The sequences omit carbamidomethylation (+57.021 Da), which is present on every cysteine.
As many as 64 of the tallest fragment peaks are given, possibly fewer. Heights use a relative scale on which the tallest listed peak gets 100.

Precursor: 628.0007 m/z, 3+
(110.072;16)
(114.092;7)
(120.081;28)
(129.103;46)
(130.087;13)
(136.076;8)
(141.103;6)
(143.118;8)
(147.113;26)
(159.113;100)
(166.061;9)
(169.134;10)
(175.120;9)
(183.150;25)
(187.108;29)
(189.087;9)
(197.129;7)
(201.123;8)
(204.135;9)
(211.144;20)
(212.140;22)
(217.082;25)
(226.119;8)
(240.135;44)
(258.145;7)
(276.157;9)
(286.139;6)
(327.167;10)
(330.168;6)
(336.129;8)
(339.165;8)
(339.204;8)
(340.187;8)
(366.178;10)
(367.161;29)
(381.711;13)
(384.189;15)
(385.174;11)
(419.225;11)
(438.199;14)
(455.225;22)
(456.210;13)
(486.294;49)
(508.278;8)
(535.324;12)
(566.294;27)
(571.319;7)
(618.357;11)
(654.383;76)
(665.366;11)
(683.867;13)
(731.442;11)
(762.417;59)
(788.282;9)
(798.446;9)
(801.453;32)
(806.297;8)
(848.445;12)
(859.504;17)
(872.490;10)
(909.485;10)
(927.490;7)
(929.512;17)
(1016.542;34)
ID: SVSELPIVHRDW(+31.99)LNGK, probability 35%
Marked peaks:
- immonium H, 110.072
- y1-H2O, 129.103
- y1-NH3, 130.087
- y1, 147.113
- a2, 159.113
- b2, 187.108
- y2, 204.135
- b4-H2O, 385.174
- y11(2+), 683.867
- y14(2+), 848.445

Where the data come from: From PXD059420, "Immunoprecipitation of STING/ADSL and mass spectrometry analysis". Sample source (organism): Homo sapiens. Experimental condition: strain: BT-549; material: cells; genotype: Flag-STING expression; treatment: anti-Flag immunoprecipitation. The peptides result from digestion with trypsin. Data were collected with HCD fragmentation on LTQ Orbitrap Elite.